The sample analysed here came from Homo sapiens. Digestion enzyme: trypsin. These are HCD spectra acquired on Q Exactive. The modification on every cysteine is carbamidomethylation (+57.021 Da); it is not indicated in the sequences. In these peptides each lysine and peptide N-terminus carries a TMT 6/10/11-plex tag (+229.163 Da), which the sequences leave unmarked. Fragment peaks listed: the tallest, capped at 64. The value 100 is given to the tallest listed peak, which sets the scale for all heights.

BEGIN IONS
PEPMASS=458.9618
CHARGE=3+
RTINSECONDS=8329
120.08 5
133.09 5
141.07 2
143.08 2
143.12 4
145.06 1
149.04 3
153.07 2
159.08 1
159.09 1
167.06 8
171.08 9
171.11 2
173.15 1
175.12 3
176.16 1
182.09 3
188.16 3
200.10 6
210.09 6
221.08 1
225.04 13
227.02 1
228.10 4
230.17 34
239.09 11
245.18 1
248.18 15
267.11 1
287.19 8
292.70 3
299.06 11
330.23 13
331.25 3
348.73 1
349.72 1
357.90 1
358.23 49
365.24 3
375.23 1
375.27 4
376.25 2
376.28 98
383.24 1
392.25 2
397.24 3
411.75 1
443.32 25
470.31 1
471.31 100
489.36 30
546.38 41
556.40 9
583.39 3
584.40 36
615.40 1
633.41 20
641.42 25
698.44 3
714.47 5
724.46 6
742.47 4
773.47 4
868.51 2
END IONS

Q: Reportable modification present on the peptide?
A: No modification to report.

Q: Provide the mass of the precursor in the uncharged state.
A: It is 1373.864 Da, since (m/z − 1.00728) × 3 gives that value.

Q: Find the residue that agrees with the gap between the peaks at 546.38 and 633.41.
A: A gap of 87.03 fits serine (S), residue mass 87.03.

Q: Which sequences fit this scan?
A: GALLGTSGLK (confidence 0.99)

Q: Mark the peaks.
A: 471.31 [b3], 376.28 [y1], 358.23 [b2], 546.38 [y3], 584.40 [b4], 230.17 [intact tag], 489.36 [y2], 641.42 [b5], 443.32 [a3], 633.41 [y4], 330.23 [a2], 556.40 [a4], 287.19 [b1], 724.46 [b6-H2O], 714.47 [a6], 143.12 [internal LG-CO], 742.47 [b6], 773.47 [y6-H2O], 868.51 [b8-H2O], 171.11 [internal LG], 141.07 [internal GT-H2O], 615.40 [y4-H2O], 145.06 [internal SG], 245.18 [y2^2], 159.08 [internal GT]

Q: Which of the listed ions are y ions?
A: y1, y2, y3 and y4.

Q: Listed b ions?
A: b1, b2, b3, b4, b5 and b6.